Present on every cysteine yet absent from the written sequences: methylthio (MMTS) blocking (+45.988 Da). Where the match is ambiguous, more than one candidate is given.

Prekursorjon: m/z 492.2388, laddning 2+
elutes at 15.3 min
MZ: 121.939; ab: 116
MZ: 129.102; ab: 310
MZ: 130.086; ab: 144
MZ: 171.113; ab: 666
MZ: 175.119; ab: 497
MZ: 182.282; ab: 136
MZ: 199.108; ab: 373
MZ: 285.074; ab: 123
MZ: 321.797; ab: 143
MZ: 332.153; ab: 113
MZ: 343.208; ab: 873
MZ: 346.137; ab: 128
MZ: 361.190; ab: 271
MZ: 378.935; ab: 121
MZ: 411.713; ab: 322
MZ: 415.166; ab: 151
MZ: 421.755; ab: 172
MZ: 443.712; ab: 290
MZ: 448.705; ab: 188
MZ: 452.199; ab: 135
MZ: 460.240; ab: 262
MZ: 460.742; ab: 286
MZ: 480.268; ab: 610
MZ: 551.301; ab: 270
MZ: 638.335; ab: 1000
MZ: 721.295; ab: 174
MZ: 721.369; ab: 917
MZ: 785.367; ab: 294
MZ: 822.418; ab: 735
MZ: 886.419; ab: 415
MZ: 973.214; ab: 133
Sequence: PTM(+15.99)SAHPAR
Confidence: 0.99
Alternative assignments: none
Modified residues: oxidation on M3 | Theoretical neutral mass: 982.4654 Da | Share of listed intensity explained: 78% | Bond coverage: 7 of 8 | Protein's organism: Marchantia polymorpha
Fragment assignments: a2 (171.11) | y1 (175.12) | b2 (199.11) | y3 (343.21) | b3 (346.14) | y8-CH4SO^2 (411.71) | b4-H2O (415.17) | y8^2 (443.71) | prec-CH4SO^2 (460.24) | prec-CH4SO^2 M+1 (460.74) | y4 (480.27) | y5 (551.30) | y6 (638.34) | y7-CH4SO (721.37) | y7 (785.37) | y8-CH4SO (822.42) | y8 (886.42)

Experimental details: The origin of the sample is Marchantia polymorpha. For digestion, trypsin was used. Fragmentation was carried out by HCD, with Orbitrap Exploris 480 as the instrument.